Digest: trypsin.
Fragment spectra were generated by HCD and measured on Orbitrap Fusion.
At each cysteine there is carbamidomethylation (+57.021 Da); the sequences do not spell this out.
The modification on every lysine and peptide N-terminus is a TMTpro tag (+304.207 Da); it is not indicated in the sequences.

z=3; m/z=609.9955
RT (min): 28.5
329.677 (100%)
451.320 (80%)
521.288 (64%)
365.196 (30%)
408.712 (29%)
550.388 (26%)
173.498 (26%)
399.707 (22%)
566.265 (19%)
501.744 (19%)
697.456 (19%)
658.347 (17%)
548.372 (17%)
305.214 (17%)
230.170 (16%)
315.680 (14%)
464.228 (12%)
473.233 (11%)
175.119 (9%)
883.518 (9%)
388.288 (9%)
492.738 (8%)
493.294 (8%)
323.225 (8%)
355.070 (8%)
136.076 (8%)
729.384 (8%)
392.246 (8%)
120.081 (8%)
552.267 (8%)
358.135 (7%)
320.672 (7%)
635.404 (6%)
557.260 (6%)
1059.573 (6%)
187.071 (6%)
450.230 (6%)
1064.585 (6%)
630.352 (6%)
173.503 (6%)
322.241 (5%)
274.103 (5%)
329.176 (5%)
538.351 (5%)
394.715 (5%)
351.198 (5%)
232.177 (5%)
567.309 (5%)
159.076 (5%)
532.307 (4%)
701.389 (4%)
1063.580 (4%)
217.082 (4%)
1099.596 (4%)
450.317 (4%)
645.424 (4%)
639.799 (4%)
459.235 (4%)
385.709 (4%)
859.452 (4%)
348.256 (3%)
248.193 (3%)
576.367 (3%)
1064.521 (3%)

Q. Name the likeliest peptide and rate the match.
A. SEHASEGEFVK
Reliability: 0.99
Other contenders: none found

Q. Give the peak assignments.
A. b3²⁺ = 329.68, y1 = 451.32, b2 = 521.29, b4²⁺ = 365.20, b5²⁺ = 408.71, y2 = 550.39, b5-H2O²⁺ = 399.71, b8²⁺ = 566.27, b7²⁺ = 501.74, y3 = 697.46, b3 = 658.35, whole tag = 305.21, b6-H2O²⁺ = 464.23, b6²⁺ = 473.23, y5 = 883.52, b7-H2O²⁺ = 492.74, a2 = 493.29, b4 = 729.38, b1 = 392.25, imm. F = 120.08, b3-H2O²⁺ = 320.67, b8-H2O²⁺ = 557.26, EG internal = 187.07, a3 = 630.35, SEG internal = 274.10, AS internal = 159.08, a4 = 701.39, SE internal = 217.08, y7 = 1099.60, b9²⁺ = 639.80

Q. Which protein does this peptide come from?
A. Basigin (Bsg, P26453), residues 229 to 239.

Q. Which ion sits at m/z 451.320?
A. For m/z 451.320, the assignment is y1: the last residue (K), charge 1+.

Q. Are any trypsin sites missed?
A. Zero.

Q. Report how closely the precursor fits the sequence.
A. By calculation the m/z is 609.9959, which means an error of -0.7 ppm.